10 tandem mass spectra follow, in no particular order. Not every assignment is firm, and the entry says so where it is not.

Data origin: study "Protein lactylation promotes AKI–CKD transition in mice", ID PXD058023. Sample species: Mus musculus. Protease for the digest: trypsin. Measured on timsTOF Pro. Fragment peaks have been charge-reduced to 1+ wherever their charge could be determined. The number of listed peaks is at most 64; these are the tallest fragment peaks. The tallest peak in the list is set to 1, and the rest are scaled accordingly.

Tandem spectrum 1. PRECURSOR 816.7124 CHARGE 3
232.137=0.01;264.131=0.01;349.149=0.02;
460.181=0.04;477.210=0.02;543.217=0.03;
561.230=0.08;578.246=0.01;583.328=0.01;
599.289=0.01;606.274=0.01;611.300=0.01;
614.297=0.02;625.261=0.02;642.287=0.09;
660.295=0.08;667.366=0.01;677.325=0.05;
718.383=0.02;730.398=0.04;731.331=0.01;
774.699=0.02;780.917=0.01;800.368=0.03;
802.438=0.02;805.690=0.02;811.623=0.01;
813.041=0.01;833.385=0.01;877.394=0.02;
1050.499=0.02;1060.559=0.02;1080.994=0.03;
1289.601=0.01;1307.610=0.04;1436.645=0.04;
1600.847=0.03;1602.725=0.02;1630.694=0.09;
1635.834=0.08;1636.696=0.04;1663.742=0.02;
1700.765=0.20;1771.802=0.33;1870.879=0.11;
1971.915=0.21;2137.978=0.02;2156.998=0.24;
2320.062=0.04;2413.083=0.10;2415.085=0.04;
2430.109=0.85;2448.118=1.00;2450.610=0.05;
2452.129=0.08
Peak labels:
y2+ 232.137
y4+ 583.328
y5+ 730.398
y9+ 1060.559
y11+ 1307.610
y12+ 1436.645
y13++ 800.368
y14+ 1700.765
y15+ 1771.802
y16+ 1870.879
y17+ 1971.915
y18++ 1050.499
y19+ 2156.998
y20+ 2320.062
b3+ 349.149
b4+ 477.210
b6+ 677.325
y11-H2O+ 1289.601
y15-H2O++ 877.394
b4-NH3+ 460.181
b5-NH3+ 561.230
b6-NH3+ 660.295
b7-NH3+ 731.331
a2+ 264.131
p+ 2448.118
Possible peptides:
#1 QYGQTVATYESC[+57.0215]STAAFK[+86.0368]HGR (prob. 0.90)
PTMs: carbamidomethylation on C12 and hydroxyisobutyrylation on K18 | Mass error: -0.9 ppm | Organism: Mus musculus

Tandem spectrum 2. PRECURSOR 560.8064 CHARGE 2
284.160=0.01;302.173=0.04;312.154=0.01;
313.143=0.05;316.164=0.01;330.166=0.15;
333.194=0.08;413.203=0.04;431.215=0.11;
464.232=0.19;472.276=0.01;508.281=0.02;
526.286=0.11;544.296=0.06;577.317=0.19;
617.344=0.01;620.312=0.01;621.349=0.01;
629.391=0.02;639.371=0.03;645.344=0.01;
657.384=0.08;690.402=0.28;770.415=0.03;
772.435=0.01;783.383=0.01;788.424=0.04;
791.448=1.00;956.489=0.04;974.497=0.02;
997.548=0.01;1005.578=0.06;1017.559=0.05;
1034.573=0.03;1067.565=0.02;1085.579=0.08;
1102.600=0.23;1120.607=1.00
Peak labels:
y2+ 333.194
y3+ 464.232
y4+ 577.317
y5+ 690.402
y6+ 791.448
y7+ 1005.578
b2+ 330.166
b3+ 431.215
b4+ 544.296
b5+ 657.384
b6+ 788.424
b7+ 974.497
y2-NH3+ 316.164
b2-H2O+ 312.154
b2-NH3+ 313.143
b3-H2O+ 413.203
b4-H2O+ 526.286
b5-H2O+ 639.371
b6-H2O+ 770.415
b7-H2O+ 956.489
a2+ 302.173
a5+ 629.391
p+ 1120.607
Possible peptides:
#1 DK[+86.0368]TIIMWK (prob. 0.90)
PTMs: hydroxyisobutyrylation on K2 | Mass error: -1.4 ppm | Organism: Mus musculus

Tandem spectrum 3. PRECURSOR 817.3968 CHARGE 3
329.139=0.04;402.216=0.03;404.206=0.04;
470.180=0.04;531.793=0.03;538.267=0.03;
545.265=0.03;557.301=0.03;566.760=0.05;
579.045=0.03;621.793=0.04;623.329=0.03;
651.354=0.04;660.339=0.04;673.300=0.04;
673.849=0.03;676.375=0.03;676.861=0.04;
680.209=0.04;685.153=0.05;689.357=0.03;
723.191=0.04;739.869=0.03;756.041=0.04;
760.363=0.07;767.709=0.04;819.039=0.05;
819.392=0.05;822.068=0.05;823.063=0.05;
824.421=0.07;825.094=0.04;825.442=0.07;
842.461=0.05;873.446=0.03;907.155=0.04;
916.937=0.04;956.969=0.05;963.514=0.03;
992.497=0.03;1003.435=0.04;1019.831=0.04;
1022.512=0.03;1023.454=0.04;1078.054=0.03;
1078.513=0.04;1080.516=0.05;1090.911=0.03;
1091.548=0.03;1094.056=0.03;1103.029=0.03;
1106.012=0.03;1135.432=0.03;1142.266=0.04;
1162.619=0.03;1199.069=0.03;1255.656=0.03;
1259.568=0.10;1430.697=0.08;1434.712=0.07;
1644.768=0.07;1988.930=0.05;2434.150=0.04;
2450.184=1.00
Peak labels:
y5+ 676.375
y6++ 404.206
y9+ 1078.513
y11++ 660.339
b12+ 1259.568
b18+ 1988.930
b20++ 1103.029
b4-H2O+ 470.180
p+ 2450.184
Possible peptides:
#1 EDKDGSLEVTGQLGDVMK[+86.0368]ESAR (prob. 0.30)
#2 another sequence or form (prob. 0.70)

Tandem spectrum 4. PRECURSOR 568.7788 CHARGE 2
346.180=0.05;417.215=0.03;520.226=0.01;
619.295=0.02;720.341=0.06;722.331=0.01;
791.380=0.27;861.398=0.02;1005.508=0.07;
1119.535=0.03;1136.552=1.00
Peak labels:
y4+ 520.226
y5+ 619.295
y6+ 720.341
y7+ 791.380
y8+ 1005.508
b2+ 346.180
b3+ 417.215
b7+ 861.398
p+ 1136.552
Possible peptides:
#1 MK[+86.0368]ATVEDEK (prob. 0.90)
PTMs: hydroxyisobutyrylation on K2 | Mass error: -0.0 ppm | Organism: Mus musculus

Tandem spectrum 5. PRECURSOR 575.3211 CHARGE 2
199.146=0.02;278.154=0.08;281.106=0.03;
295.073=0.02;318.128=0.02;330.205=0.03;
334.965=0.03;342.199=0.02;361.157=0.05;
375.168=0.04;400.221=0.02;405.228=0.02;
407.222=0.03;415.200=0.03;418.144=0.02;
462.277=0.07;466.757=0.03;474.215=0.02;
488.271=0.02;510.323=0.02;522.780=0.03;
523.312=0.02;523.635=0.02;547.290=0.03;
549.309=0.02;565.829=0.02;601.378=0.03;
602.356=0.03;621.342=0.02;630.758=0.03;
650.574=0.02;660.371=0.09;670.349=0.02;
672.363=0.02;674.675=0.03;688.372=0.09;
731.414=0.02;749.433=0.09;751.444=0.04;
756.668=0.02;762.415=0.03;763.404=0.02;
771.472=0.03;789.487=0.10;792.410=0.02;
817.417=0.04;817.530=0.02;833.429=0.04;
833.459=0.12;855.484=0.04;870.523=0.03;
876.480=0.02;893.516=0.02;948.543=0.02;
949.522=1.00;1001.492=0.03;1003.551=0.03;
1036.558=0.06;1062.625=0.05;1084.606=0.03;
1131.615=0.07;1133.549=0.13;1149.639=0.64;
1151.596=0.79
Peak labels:
y2+ 278.154
y4+ 462.277
y6+ 789.487
y7+ 949.522
y8+ 1062.625
b3+ 361.157
b5+ 688.372
b8+ 1003.551
y7-NH3++ 466.757
b5-H2O+ 670.349
p+ 1149.639
Possible peptides:
#1 SIC[+57.0215]K[+86.0368]ILAMK (prob. 0.90)
PTMs: carbamidomethylation on C3 and hydroxyisobutyrylation on K4 | Mass error: -1.8 ppm | Organism: Mus musculus

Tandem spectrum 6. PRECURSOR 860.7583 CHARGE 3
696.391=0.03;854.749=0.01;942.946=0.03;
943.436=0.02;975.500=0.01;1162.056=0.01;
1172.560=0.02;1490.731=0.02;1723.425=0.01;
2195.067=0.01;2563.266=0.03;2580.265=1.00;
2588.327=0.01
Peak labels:
y9+ 975.500
y17++ 942.946
y21++ 1162.056
b6+ 696.391
b13+ 1490.731
p-H2O+++ 854.749
p+ 2580.265
Possible peptides:
#1 EKEPIVGSTDYGK[+86.0368]DEDSAEALLK (prob. 0.25)
#2 another sequence or form (prob. 0.75)

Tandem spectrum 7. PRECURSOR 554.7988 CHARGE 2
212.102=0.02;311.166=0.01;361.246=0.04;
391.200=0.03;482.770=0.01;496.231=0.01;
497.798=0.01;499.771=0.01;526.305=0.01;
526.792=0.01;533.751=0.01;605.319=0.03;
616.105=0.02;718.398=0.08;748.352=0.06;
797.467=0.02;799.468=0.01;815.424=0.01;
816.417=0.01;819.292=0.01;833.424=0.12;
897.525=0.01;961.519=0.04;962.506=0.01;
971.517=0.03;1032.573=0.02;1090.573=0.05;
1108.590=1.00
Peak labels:
y2+ 361.246
y4+ 605.319
y5+ 718.398
y6+ 833.424
y7+ 961.519
b3+ 391.200
b6+ 748.352
y6-H2O+ 815.424
p+ 1108.590
Possible peptides:
#1 FKDLEDK[+86.0368]K (prob. 0.85)
#2 another sequence or form (prob. 0.15)
PTMs: hydroxyisobutyrylation on K7 | Mass error: +1.7 ppm | Organism: Mus musculus

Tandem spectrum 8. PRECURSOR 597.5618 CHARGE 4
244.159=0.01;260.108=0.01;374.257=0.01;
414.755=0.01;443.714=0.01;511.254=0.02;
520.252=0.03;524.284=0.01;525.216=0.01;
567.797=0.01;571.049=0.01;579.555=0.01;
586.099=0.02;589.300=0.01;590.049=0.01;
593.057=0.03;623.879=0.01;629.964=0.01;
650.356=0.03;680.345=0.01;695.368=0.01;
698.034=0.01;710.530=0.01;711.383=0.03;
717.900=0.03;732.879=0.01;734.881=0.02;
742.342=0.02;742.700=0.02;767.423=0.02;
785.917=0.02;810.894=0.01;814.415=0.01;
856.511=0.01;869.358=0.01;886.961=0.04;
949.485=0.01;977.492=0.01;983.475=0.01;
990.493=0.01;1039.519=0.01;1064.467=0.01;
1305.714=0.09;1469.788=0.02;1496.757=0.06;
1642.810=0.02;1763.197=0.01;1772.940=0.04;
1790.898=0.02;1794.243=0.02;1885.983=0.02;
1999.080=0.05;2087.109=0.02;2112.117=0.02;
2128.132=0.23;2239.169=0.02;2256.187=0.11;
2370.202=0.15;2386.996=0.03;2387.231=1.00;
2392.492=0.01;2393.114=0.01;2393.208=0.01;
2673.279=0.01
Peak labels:
y7+ 856.511
y12++ 785.917
y12+++ 524.284
y14+ 1772.940
y14++ 886.961
y15+ 1885.983
y16+ 1999.080
y17+ 2128.132
y18+ 2256.187
b2+ 260.108
b12+++ 511.254
y18-NH3+ 2239.169
p-H2O++++ 593.057
p+ 2387.231
Possible peptides:
#1 MQELLMAHDFTK[+86.0368]FHSLKPK (prob. 0.20)
#2 MQELLMAHDFTKFHSLKPK[+86.0368] (prob. 0.15)
#3 another sequence or form (prob. 0.65)
Too few site-determining ions to place the modification firmly.

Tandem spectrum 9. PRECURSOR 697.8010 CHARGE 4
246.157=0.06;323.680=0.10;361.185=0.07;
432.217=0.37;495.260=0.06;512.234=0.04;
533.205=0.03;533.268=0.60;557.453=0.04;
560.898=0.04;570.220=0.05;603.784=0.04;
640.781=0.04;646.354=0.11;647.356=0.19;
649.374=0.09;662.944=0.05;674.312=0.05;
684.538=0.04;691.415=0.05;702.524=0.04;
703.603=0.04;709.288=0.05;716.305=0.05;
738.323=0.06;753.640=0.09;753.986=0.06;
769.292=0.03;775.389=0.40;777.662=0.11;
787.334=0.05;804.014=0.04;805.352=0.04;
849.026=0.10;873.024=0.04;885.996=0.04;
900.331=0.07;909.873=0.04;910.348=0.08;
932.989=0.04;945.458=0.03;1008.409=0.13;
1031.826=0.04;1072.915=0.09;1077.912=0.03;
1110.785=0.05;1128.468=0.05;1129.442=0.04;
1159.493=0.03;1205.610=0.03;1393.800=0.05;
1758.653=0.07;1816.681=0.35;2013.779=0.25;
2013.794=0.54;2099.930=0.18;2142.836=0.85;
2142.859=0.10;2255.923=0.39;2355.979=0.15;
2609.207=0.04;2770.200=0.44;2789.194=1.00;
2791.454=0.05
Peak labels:
y2+ 246.157
y3+ 361.185
y4+ 432.217
y5+ 533.268
y6+ 646.354
y6++ 323.680
y7+ 775.389
y8++ 495.260
y10++ 603.784
b15++ 900.331
b16+ 2013.794
b17+ 2142.836
b18+ 2255.923
b18++ 1128.468
Possible peptides:
#1 NDPYHPDHFNC[+57.0215]ANC[+57.0215]GK[+86.0368]ELTADAR (prob. 0.40)
#2 another sequence or form (prob. 0.60)

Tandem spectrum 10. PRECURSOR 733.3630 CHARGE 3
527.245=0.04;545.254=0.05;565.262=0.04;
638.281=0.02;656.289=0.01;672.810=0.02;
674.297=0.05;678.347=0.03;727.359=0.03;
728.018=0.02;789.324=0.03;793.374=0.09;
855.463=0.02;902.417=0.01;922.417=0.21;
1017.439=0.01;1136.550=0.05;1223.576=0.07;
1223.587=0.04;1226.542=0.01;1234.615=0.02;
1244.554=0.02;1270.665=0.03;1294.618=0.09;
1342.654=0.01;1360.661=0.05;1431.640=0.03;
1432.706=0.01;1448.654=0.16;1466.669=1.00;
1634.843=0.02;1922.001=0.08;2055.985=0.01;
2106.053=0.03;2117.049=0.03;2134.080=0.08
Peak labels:
y6+ 855.463
y10+ 1270.665
y13+ 1634.843
y16+ 1922.001
b11+ 1244.554
b11-H2O+ 1226.542
p-H2O+++ 727.359
Possible peptides:
#1 M[+15.9949]ESSINHISQTVDIHK[+86.0368]EK (prob. 0.30)
#2 another sequence or form (prob. 0.70)